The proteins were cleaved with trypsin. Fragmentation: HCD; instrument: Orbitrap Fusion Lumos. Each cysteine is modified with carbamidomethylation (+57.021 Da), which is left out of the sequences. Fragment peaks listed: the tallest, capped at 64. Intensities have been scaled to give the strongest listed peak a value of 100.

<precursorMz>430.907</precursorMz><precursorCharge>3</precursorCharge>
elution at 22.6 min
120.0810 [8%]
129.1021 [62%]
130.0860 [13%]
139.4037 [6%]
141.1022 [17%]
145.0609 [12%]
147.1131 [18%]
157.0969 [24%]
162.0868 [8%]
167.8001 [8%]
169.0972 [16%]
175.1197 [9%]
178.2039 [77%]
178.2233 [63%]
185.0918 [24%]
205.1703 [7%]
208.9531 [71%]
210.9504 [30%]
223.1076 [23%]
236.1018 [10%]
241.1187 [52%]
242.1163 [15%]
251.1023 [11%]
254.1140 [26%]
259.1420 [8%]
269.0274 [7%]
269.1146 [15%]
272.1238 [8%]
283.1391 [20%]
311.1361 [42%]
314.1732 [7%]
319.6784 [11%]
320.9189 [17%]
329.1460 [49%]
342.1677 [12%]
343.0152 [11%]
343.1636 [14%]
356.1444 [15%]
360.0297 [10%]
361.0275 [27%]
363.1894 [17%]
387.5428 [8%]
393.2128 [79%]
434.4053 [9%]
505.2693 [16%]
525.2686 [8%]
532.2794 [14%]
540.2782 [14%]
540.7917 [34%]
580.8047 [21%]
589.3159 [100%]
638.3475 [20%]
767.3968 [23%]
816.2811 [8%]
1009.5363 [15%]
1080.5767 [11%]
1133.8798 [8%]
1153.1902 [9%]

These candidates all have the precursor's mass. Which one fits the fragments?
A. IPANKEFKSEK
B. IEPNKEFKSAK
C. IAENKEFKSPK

Which one? A, IPANKEFKSEK.

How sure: 99%
Peak labels: y1 (147.11), y3 (363.19), y5 (638.35), y5^2 (319.68), y6 (767.40), y8 (1009.54), y8^2 (505.27), y9 (1080.58), y9^2 (540.79), y10^2 (589.32), y10^3 (393.21), y1-H2O (129.10), y1-NH3 (130.09), y9-NH3^2 (532.28), y10-NH3^2 (580.80), internal-PAN (283.14), internal-PANKE (540.28), imm F (120.08)